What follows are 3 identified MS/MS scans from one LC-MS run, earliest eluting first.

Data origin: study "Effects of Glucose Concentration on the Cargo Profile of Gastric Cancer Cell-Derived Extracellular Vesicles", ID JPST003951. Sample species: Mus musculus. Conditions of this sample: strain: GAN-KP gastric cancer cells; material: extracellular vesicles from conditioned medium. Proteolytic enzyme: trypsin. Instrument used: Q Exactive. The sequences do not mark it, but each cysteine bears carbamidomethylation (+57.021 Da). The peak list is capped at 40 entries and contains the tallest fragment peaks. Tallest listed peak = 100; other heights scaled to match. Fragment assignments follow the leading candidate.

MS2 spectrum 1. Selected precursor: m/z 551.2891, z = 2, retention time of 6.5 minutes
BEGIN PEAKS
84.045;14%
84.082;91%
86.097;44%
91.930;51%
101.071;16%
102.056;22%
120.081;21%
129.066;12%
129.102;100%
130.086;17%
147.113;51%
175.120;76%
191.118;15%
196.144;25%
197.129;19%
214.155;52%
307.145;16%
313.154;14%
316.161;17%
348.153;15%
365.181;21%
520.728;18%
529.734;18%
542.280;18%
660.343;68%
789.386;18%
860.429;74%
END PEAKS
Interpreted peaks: 175.120 y1 +R, 660.343 y6, 789.386 y7 +E, 860.429 y8 +A, 101.071 a1, 214.155 a2, 542.280 parent-H2O^2, 84.045 imm E-H2O, 86.097 imm L/I, 102.056 imm E
Plausible peptides:
1) QLAEGTAQQR (85%)
Formula: C44H76N16O17 | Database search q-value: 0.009 | Protein match: Plectin (Plec, Q9QXS1) | Location: 1844-1853 | Taxon: Mus musculus | Order not fixed by the main ion series: Q1-L2, G5-Q9

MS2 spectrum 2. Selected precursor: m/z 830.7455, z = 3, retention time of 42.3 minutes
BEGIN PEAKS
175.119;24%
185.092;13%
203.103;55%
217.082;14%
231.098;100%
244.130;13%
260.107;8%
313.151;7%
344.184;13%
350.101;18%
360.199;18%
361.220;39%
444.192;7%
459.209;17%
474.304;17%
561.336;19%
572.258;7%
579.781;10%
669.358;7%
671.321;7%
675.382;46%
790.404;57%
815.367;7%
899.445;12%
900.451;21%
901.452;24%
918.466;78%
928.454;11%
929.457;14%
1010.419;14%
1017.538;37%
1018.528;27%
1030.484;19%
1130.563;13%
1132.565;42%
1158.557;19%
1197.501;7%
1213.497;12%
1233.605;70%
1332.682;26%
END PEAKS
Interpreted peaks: 175.119 y1 +R, 361.220 y3 +SV, 474.304 y4 +I, 561.336 y5 +S, 675.382 y6 +N, 790.404 y7 +D, 918.466 y8 +Q, 1017.538 y9 +V, 1132.565 y10 +D, 1233.605 y11 +T, 1332.682 y12 +V, 1130.563 y20^2, 231.098 b2 +TE, 344.184 b3 +I, 459.209 b4 +D, 899.445 b8, 1030.484 b9 +M, 1158.557 b10 +Q, 579.781 b10^2, 900.451 y8-H2O, 901.452 y8-NH3, 671.321 b12-NH3^2, 203.103 a2, 185.092 internal-PS, 217.082 internal-TD, 244.130 internal-DK, 260.107 internal-QM, 313.151 internal-PSQ, 444.192 internal-PSQM
Plausible peptides:
1) TEIDKPSQMQVTDVQDNSISVR (99%)
Formula: C102H172N30O40S | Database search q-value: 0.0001 | Protein match: Fibronectin (Fn1, P11276) | Location: 1630-1651 | Taxon: Mus musculus | Order not fixed by the main ion series: T1-E2, K5-Q8, S20-V21

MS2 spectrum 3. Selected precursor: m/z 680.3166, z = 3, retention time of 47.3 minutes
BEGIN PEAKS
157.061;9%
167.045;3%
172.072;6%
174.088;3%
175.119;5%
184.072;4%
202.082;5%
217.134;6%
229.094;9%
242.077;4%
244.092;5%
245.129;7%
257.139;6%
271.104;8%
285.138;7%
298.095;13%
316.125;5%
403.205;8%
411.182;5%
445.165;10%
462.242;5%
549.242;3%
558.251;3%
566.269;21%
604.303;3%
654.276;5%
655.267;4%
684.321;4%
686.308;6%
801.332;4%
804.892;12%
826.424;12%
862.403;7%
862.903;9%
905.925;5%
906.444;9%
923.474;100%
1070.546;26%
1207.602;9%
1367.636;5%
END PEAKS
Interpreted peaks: 175.119 y1 +R, 403.205 y3 +NN, 566.269 y4 +Y, 826.424 y6 +FL, 923.474 y7 +P, 462.242 y7^2, 1070.546 y8 +F, 1207.602 y9 +H, 604.303 y9^2, 1367.636 y10 +C, 684.321 y10^2, 804.892 y13^2 +GAL, 229.094 b3 +GGN, 316.125 b4 +S, 549.242 y4-NH3, 906.444 y7-NH3, 172.072 internal-GN, 174.088 internal-NS-CO, 184.072 internal-NS-H2O, 202.082 internal-NS, 217.134 internal-FP-CO, 245.129 internal-FP, 298.095 internal-CH, 411.182 internal-LCH, 445.165 internal-CHF, 558.251 internal-LCHF
Plausible peptides:
1) GGNSNGALCHFPFLYNNR at M+1 (90%)
Formula: C89H128N28O26S | Order not fixed by the main ion series: G1-N3, G6-L8, F13-L14